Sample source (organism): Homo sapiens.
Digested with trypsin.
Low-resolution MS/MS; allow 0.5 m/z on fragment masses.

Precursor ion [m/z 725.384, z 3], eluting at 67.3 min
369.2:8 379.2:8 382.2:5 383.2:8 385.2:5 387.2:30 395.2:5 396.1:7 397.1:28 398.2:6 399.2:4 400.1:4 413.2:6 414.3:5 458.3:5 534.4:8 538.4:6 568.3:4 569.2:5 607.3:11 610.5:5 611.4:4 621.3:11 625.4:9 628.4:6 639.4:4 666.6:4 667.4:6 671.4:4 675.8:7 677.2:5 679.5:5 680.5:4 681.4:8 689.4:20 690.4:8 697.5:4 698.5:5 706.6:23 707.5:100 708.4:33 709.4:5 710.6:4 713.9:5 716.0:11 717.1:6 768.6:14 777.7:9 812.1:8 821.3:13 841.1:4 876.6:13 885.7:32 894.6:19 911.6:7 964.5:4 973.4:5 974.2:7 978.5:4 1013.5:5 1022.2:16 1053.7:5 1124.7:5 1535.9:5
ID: DLSAAGIGLLAAATQSLSM(ox)PASL (90%)
Modifications: oxidation on M19; Theoretical neutral mass: 2173.1300 Da; Share of listed intensity explained: 30%; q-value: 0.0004; Source protein: Matrin-3 (MATR3, P43243); Position in protein: 20-42; Protein's organism: Homo sapiens
Peak assignments: y4 or b4 at 387.2; b5 at 458.3; y5 at 534.4; y6 at 621.3; b7 at 628.4; b8-H2O at 667.4; b17-H2O++ at 768.6; b17++ at 777.7; b18-H2O++ at 812.1; y8 or b18++ at 821.3; b19-H2O++ at 885.7; b19++ at 894.6; b10 at 911.6; b21++ at 978.5; b22++ at 1022.2; b12 at 1053.7; b13 at 1124.7